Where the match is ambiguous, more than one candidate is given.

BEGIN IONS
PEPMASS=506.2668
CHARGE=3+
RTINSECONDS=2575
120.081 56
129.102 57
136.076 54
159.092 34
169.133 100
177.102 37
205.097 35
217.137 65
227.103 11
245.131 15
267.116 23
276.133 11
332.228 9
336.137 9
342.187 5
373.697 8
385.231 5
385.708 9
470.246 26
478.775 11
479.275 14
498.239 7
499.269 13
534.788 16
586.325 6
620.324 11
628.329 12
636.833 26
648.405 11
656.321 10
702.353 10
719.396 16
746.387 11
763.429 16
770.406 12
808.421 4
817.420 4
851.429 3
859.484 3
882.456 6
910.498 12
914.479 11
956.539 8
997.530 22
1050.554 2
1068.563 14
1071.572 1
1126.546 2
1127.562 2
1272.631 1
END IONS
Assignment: LMGFASFDSTKGKK
Certainty: 99%
Modifications: none
Molecular formula: C68H109N17O20S
Explained intensity: 42%
Backbone bonds with an ion: 8 of 13
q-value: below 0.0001
Source protein: U4/U6.U5 small nuclear ribonucleoprotein 27 kDa protein (Snrnp27, Q8K194)
Residues: 106-119
Residues the ladder does not order: G3-F4, S9-K11, G12-K14
Peak identities:
ion	m/z
y3	332.23
y6	648.41
y7	763.43
y8	910.50
y9	997.53
y9²⁺	499.27
y10	1068.56
y10²⁺	534.79
y12²⁺	636.83
y13²⁺	702.35
b2	245.13
y1-H2O	129.10
y10-H2O	1050.55
a2	217.14
int GFA	276.13
int MGF	336.14
Imm-F	120.08
Likely also present: RGQAGWEGGYPEIVKENK (4+), giving b3 342.19, b5 470.25, y7 859.48, y8 956.54

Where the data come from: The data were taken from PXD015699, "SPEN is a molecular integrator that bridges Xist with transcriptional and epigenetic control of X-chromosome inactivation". The specimen is from Mus musculus. Experimental condition: material: nuclear extract; extract: GFP-trap immunoprecipitate. Protease: trypsin. Spectra were recorded on Q Exactive HF-X using HCD fragmentation.